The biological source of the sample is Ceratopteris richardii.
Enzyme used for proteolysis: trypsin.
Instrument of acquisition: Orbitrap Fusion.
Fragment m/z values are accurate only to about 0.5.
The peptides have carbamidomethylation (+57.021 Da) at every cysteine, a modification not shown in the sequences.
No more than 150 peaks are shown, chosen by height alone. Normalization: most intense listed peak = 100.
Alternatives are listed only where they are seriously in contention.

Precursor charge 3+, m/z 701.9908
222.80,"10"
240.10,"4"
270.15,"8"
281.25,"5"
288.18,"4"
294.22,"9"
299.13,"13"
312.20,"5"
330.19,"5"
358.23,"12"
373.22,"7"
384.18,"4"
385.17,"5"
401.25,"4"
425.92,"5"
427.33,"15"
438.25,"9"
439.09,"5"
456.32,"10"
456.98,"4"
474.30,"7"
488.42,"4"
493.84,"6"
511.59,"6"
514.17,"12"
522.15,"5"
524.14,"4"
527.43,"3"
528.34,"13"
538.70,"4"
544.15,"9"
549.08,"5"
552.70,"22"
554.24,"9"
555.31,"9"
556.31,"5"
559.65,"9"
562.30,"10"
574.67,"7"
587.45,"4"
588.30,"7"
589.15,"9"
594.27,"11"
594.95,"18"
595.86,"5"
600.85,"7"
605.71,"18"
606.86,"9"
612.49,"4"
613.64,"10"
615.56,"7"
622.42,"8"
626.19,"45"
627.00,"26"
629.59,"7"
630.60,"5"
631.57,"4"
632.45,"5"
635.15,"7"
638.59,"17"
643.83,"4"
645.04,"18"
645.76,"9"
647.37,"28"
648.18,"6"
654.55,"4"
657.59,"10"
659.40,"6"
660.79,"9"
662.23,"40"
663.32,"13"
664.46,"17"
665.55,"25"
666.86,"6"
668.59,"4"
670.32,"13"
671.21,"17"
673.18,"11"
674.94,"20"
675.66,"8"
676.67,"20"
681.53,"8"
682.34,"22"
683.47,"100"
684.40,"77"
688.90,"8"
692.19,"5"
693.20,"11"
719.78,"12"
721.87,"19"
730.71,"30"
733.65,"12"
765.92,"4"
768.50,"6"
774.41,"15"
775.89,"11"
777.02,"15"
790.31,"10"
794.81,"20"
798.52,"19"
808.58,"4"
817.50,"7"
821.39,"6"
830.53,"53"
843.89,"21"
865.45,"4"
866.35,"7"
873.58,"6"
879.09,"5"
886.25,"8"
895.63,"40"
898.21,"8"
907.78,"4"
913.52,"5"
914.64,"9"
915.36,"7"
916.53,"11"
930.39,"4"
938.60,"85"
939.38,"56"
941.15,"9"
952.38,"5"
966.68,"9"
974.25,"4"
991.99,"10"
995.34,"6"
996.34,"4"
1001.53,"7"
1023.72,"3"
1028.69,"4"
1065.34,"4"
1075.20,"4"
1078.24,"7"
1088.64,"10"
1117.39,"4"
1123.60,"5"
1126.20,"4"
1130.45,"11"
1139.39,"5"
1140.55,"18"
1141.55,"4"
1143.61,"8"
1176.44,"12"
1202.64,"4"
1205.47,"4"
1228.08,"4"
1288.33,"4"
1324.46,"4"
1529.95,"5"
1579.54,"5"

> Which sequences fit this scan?
DISEAEHPGEHQQEVAAEK
Confidence in the match: confident, 98%

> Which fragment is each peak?
  288.18 a3
  554.24 y15+++
  613.64 y11++
  626.19 y17+++
  662.23 y12++
  730.71 y13++
  774.41 y7
  794.81 y14++ or b14++
  830.53 y15++
  843.89 b15++
  938.60 y17++
  1065.34 b10
  1202.64 b11

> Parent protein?
Uncharacterized protein (KP509_34G055000, A0A8T2QK62), residues 2121 to 2139.

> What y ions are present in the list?
y7, y11, y12, y13, y15 and y17.

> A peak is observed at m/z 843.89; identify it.
The ion observed at m/z 843.89 is b15++. It represents the first 15 residues (DISEAEHPGEHQQEV), charge 2+.